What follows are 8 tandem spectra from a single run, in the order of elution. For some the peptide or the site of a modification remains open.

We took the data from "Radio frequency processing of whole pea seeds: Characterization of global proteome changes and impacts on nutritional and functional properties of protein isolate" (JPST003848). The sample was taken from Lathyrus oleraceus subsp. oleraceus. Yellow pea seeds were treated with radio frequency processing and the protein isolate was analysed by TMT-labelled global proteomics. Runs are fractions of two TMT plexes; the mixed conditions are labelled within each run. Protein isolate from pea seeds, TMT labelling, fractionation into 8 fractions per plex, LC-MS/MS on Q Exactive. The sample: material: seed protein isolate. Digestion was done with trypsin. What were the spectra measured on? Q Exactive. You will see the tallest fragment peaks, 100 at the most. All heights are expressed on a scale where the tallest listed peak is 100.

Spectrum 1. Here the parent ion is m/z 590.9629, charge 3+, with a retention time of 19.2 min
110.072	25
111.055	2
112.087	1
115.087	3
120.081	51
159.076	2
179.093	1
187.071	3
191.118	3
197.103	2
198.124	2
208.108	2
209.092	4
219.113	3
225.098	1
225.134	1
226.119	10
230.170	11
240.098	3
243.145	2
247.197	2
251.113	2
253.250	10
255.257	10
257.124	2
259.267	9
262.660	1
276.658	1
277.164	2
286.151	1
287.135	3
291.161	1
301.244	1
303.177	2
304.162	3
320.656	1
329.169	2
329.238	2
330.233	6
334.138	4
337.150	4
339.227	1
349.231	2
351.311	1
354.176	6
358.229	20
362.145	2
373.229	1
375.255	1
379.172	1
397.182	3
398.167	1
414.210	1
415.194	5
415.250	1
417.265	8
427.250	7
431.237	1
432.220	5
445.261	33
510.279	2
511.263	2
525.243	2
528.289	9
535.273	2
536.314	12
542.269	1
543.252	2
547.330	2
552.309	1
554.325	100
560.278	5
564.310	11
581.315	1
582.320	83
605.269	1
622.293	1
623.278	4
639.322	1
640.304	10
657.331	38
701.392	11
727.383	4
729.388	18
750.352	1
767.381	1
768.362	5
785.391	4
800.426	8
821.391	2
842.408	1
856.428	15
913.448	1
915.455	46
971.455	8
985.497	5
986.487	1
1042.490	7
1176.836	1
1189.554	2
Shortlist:
1) (tmt)-QSHFADAQPQQRE, very strong
Error: +1.2 ppm
Specificity: one end was not made by the enzyme
Fragment annotation: {"304.162": "y(2)", "432.220": "y(3)", "560.278": "y(4)", "657.331": "y(5)", "329.169": "y(5)++", "785.391": "y(6)", "856.428": "y(7)", "971.455": "y(8)", "1042.490": "y(9)", "1189.554": "y(10)", "358.229": "b(1)", "445.261": "b(2)", "582.320": "b(3)", "729.388": "b(4)", "800.426": "b(5)", "915.455": "b(6)", "986.487": "b(7)", "286.151": "y(2)-H2O", "287.135": "y(2)-NH3", "414.210": "y(3)-H2O", "415.194": "y(3)-NH3", "542.269": "y(4)-H2O", "543.252": "y(4)-NH3", "639.322": "y(5)-H2O", "640.304": "y(5)-NH3", "320.656": "y(5)-NH3++", "767.381": "y(6)-H2O", "768.362": "y(6)-NH3", "427.250": "b(2)-H2O", "564.310": "b(3)-H2O", "330.233": "a(1)", "417.265": "a(2)", "554.325": "a(3)", "701.392": "a(4)", "159.076": "int. AD-CO", "187.071": "int. AD", "191.118": "int. FA-CO", "197.103": "int. SH-CO", "198.124": "int. QP-CO", "219.113": "int. FA", "225.098": "int. SH", "226.119": "int. QP", "257.124": "int. QQ", "334.138": "int. FAD", "354.176": "int. QPQ", "510.279": "int. PQQR", "110.072": "imm. H", "112.087": "imm. R-NH3", "120.081": "imm. F", "230.170": "tag ion"}

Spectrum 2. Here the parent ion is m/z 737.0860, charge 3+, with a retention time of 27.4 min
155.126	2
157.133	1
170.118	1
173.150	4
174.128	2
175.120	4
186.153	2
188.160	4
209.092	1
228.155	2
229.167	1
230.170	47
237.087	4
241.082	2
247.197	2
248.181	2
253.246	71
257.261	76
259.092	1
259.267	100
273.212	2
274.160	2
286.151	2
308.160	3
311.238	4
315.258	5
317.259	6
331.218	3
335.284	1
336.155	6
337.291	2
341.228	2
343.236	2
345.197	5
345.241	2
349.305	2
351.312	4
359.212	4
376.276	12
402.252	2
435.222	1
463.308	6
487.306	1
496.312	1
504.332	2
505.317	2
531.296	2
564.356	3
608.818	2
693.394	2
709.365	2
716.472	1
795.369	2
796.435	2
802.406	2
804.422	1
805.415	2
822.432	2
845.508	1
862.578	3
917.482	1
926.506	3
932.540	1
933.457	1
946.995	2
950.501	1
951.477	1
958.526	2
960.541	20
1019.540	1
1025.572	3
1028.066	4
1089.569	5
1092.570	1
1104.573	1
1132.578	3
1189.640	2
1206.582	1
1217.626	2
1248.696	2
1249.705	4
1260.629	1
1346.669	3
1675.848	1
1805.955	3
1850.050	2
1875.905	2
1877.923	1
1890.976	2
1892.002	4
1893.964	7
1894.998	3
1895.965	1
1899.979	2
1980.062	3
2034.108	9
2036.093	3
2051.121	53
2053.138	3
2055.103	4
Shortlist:
1) (tmt)-EK(tmt)EDEEEK(tmt)Q(deam)K(tmt), strong
Error: +2.9 ppm
Fragment annotation: {"376.276": "y(1)", "505.317": "y(2)", "862.578": "y(3)", "496.312": "y(4)++", "1249.705": "y(6)", "359.212": "b(1)", "716.472": "b(2)", "845.508": "b(3)", "960.541": "b(4)", "1089.569": "b(5)", "917.482": "b(9)++", "487.306": "y(4)-H2O++", "331.218": "a(1)", "932.540": "a(4)", "230.170": "tag ion"}

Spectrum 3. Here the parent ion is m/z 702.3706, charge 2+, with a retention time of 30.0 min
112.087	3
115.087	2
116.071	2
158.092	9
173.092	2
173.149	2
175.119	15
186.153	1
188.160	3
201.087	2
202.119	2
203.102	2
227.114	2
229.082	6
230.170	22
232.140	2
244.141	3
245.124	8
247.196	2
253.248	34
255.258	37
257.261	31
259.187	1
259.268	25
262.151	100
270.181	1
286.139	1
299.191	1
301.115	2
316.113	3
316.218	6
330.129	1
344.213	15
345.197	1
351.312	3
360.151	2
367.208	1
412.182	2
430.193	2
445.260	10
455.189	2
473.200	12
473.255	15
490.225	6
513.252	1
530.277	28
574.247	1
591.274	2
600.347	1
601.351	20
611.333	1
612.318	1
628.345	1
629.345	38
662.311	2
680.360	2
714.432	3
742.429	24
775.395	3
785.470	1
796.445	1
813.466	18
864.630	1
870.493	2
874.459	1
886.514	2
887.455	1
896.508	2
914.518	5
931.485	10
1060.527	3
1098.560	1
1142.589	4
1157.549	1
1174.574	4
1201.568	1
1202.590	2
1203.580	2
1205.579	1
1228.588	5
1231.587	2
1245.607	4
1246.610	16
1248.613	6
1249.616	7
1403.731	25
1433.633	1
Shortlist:
1) (tmt)-NEGVLATP(ox)DSR, moderate
Fragment annotation: {"175.119": "y(1)", "262.151": "y(2)", "490.225": "y(4)", "591.274": "y(5)", "662.311": "y(6)", "775.395": "y(7)", "874.459": "y(8)", "931.485": "y(9)", "1060.527": "y(10)", "344.213": "b(1)", "473.255": "b(2)", "530.277": "b(3)", "629.345": "b(4)", "742.429": "b(5)", "813.466": "b(6)", "914.518": "b(7)", "1142.589": "b(9)", "158.092": "y(1)-NH3", "244.141": "y(2)-H2O", "245.124": "y(2)-NH3", "360.151": "y(3)-NH3", "473.200": "y(4)-NH3", "574.247": "y(5)-NH3", "513.252": "b(3)-NH3", "611.333": "b(4)-H2O", "612.318": "b(4)-NH3", "796.445": "b(6)-NH3", "896.508": "b(7)-H2O", "316.218": "a(1)", "445.260": "a(2)", "601.351": "a(4)", "714.432": "a(5)", "785.470": "a(6)", "886.514": "a(7)", "1403.731": "precursor", "173.092": "int. AT", "201.087": "int. P(ox)D-CO", "229.082": "int. P(ox)D", "270.181": "int. GVL", "286.139": "int. EGV", "316.113": "int. P(ox)DS", "330.129": "int. TP(ox)D", "112.087": "imm. R-NH3", "230.170": "tag ion"}

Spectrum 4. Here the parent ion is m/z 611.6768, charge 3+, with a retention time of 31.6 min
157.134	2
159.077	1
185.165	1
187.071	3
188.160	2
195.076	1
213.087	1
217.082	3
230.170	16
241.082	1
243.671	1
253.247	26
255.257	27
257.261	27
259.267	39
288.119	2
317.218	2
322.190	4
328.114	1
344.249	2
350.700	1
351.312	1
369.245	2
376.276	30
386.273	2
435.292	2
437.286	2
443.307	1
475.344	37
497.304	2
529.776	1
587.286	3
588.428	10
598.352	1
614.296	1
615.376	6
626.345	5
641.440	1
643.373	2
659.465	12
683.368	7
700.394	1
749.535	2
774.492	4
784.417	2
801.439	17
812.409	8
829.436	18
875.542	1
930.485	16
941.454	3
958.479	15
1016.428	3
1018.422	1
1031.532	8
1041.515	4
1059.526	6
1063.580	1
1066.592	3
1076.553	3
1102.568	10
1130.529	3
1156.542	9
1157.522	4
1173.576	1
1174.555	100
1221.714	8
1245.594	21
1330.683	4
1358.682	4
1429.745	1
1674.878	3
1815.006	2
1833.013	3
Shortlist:
1) (tmt)-RQQ(deam)GEETDAIVK(tmt), moderate
2) (tmt)-RQ(deam)QGEETDAIVK(tmt), very weak
Fragment annotation, assuming the first: {"376.276": "y(1)", "475.344": "y(2)", "588.428": "y(3)", "659.465": "y(4)", "774.492": "y(5)", "875.542": "y(6)", "386.273": "b(1)", "643.373": "b(3)", "322.190": "b(3)++", "700.394": "b(4)", "350.700": "b(4)++", "829.436": "b(5)", "958.479": "b(6)", "1059.526": "b(7)", "1174.555": "b(8)", "1245.594": "b(9)", "1358.682": "b(10)", "1429.745": "y(11)-H2O", "497.304": "b(2)-NH3", "626.345": "b(3)-NH3", "683.368": "b(4)-NH3", "812.409": "b(5)-NH3", "941.454": "b(6)-NH3", "1041.515": "b(7)-H2O", "1156.542": "b(8)-H2O", "1157.522": "b(8)-NH3", "614.296": "b(9)-H2O++", "615.376": "a(3)", "801.439": "a(5)", "930.485": "a(6)", "1031.532": "a(7)", "1330.683": "a(10)", "1833.013": "precursor", "159.077": "int. Q(deam)G-CO", "187.071": "int. Q(deam)G", "217.082": "int. TD", "288.119": "int. TDA", "230.170": "tag ion"}

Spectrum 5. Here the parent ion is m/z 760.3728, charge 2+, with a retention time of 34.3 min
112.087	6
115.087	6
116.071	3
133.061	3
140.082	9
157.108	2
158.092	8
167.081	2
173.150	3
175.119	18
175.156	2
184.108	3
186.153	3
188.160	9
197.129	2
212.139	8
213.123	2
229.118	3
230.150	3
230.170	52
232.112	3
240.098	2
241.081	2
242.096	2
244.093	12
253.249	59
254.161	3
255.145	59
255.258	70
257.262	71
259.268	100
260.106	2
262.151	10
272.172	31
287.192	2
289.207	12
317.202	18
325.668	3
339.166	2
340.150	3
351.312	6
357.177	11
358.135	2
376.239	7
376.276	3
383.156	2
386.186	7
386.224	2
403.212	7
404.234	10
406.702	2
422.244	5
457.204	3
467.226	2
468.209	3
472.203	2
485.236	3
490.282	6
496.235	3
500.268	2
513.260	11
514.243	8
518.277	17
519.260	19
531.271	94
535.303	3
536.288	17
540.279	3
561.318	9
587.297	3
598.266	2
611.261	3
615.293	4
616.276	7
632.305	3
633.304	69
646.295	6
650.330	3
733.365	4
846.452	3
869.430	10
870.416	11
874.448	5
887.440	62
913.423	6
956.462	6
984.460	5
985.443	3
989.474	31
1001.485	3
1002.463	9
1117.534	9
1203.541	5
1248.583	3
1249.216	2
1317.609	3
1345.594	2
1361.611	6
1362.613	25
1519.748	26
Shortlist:
1) (tmt)-SSNN(deam)QLDQMPR, very strong
Error: +0.7 ppm
Fragment annotation: {"175.119": "y(1)", "272.172": "y(2)", "403.212": "y(3)", "531.271": "y(4)", "646.295": "y(5)", "887.440": "y(7)", "1002.463": "y(8)", "1203.541": "y(10)", "317.202": "b(1)", "404.234": "b(2)", "518.277": "b(3)", "633.304": "b(4)", "874.448": "b(6)", "989.474": "b(7)", "1117.534": "b(8)", "1248.583": "b(9)", "157.108": "y(1)-H2O", "158.092": "y(1)-NH3", "254.161": "y(2)-H2O", "255.145": "y(2)-NH3", "386.186": "y(3)-NH3", "513.260": "y(4)-H2O", "514.243": "y(4)-NH3", "869.430": "y(7)-H2O", "870.416": "y(7)-NH3", "984.460": "y(8)-H2O", "985.443": "y(8)-NH3", "386.224": "b(2)-H2O", "500.268": "b(3)-H2O", "615.293": "b(4)-H2O", "616.276": "b(4)-NH3", "289.207": "a(1)", "376.239": "a(2)", "490.282": "a(3)", "846.452": "a(6)", "229.118": "int. LD", "232.112": "int. QM-CO", "244.093": "int. N(deam)Q", "260.106": "int. QM", "357.177": "int. N(deam)QL", "358.135": "int. NN(deam)Q", "472.203": "int. N(deam)QLD", "485.236": "int. QLDQ", "112.087": "imm. R-NH3", "230.170": "tag ion"}

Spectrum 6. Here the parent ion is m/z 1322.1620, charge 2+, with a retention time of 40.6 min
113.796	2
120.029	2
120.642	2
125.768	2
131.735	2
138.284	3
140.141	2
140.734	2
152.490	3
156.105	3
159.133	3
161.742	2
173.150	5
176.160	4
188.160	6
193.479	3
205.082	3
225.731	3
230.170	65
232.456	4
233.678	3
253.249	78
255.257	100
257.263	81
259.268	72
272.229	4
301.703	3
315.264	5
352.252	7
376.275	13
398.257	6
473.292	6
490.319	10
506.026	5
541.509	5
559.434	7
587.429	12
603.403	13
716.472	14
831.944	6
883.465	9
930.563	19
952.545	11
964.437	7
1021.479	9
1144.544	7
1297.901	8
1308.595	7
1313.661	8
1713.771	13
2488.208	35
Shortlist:
1) (tmt)-K(tmt)EVDEEEEQGEEEINK(tmt) + a sodium ion in place of a proton (+21.982 Da) (site open), weak
Fragment annotation: {"376.275": "y(1)", "490.319": "y(2)", "603.403": "y(3)", "883.465": "y(5)", "1713.771": "y(12)", "964.437": "y(14)++", "587.429": "b(1)", "716.472": "b(2)", "930.563": "b(4)", "473.292": "y(2)-NH3", "559.434": "a(1)", "1313.661": "precursor-NH3++", "230.170": "tag ion"}

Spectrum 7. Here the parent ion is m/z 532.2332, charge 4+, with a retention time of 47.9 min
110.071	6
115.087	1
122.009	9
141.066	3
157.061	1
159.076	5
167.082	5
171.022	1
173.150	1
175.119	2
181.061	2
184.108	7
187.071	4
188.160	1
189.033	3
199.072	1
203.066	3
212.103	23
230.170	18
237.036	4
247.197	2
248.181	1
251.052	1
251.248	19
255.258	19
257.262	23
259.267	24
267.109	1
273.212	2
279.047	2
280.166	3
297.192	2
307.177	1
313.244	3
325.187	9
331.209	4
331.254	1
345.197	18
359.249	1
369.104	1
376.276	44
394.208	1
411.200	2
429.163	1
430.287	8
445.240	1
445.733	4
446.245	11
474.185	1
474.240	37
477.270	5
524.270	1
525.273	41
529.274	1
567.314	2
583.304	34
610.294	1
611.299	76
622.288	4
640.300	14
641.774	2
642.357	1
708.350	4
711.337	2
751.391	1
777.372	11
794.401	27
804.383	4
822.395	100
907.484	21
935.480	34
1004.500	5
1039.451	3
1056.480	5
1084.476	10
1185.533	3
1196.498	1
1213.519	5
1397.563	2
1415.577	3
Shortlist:
1) [+229.1629]-DEHPNLC[+45.9877]ESDADC[+45.9877]K[+229.1629], strong
Fragment annotation: {"376.276": "y(1)", "525.273": "y(2)", "640.300": "y(3)", "711.337": "y(4)", "345.197": "b(1)", "474.240": "b(2)", "611.299": "b(3)", "708.350": "b(4)", "822.395": "b(5)", "935.480": "b(6)", "1084.476": "b(7)", "1213.519": "b(8)", "1415.577": "b(10)", "359.249": "y(1)-NH3", "622.288": "y(3)-H2O", "804.383": "b(5)-H2O", "1196.498": "b(8)-NH3", "641.774": "b(9)-H2O++", "1397.563": "b(10)-H2O", "446.245": "a(2)", "583.304": "a(3)", "794.401": "a(5)", "907.484": "a(6)", "1056.480": "a(7)", "159.076": "int. DA-CO", "184.108": "int. PN-CO", "187.071": "int. DA", "203.066": "int. SD", "212.103": "int. PN", "251.052": "int. C[+45.9877]E-CO", "267.109": "int. EH", "279.047": "int. C[+45.9877]E", "325.187": "int. PNL", "474.185": "int. PNLC[+45.9877]", "110.071": "imm. H", "230.170": "tag ion"}

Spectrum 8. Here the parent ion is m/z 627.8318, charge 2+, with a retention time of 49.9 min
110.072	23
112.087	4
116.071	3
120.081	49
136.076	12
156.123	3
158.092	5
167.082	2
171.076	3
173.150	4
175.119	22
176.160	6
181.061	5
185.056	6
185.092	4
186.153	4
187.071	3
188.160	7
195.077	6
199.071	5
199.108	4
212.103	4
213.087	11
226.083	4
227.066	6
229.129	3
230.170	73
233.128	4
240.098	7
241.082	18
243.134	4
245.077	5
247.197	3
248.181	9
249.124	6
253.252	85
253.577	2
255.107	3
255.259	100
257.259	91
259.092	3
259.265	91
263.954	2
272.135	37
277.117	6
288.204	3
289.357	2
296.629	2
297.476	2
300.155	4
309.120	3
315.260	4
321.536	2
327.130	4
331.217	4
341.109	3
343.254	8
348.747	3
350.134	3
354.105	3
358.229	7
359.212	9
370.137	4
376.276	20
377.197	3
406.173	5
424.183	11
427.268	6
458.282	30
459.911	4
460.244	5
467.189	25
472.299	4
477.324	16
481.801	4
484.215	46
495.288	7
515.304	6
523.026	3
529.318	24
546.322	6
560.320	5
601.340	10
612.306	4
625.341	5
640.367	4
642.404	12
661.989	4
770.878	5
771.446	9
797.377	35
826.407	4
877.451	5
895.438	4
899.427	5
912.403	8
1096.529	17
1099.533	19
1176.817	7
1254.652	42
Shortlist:
1) (tmt)-LDALEPDN(-nh3)R, moderate
Fragment annotation: {"175.119": "y(1)", "272.135": "y(2)", "484.215": "y(4)", "797.377": "y(7)", "912.403": "y(8)", "343.254": "b(1)", "458.282": "b(2)", "529.318": "b(3)", "642.404": "b(4)", "771.446": "b(5)", "158.092": "y(1)-NH3", "255.107": "y(2)-NH3", "370.137": "y(3)-NH3", "467.189": "y(4)-NH3", "315.260": "a(1)", "1254.652": "precursor", "300.155": "int. DAL", "112.087": "imm. R-NH3", "230.170": "tag ion"}